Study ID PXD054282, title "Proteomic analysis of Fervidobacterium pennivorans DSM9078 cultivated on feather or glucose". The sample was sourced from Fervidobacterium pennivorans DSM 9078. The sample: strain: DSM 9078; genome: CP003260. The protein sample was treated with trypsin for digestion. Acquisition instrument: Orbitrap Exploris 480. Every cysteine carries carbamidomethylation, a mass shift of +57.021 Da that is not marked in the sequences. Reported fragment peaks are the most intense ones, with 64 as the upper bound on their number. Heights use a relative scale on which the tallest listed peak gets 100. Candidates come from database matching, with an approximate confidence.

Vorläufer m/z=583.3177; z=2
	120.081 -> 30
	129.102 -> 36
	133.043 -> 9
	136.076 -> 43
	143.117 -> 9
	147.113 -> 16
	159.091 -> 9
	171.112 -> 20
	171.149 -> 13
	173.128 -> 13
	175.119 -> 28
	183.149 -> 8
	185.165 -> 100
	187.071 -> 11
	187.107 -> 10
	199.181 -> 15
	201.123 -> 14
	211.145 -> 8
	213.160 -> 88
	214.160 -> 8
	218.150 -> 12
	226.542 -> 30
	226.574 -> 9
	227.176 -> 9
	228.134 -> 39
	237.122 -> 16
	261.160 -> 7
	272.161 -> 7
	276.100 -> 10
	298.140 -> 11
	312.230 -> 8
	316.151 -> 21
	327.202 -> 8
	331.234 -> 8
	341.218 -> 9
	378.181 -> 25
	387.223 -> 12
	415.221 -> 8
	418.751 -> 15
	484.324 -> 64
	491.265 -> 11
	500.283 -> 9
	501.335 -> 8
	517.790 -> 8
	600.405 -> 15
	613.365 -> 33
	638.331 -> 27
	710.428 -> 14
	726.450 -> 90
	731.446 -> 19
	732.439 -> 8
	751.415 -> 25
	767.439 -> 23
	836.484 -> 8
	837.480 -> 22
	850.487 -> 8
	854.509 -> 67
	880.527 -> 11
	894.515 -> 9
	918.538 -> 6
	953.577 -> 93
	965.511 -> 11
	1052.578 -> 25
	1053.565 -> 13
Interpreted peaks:
ion	m/z
y1-H2O+	129.10
immonium F	120.08
y5+	638.33
y3+	378.18
y6+	751.42
b3+	316.15
y1+	147.11
b2+	201.12
a2+	173.13
a4+	387.22
y2+	218.15
b3-H2O+	298.14
y8+	965.51
y4+	491.27
immonium C(cam)	133.04
y7+	850.49
b4+	415.22
Interpretation: LSDVIFICAK (confidence 0.99)
Monoisotopic mass: 1164.6213 Da
Mass error: -0.4 ppm
Intensity explained: 21%
Backbone bonds with an ion: 8 of 9
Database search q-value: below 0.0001
Protein: Lactate dehydrogenase-like oxidoreductase (Ferpe_0133, H9U9U5)
Taxon: Fervidobacterium pennivorans
Observed mass: 1164.621 Da
Order taken from the database: L1-S2
Apparently also in the isolation window: IVVQLEPVIR [z=2] - y1+ 175.12, b2+ 213.16, b3+ 312.23, y4+ 484.32, y5+ 613.37, y6+ 726.45, y7+ 854.51, y8+ 953.58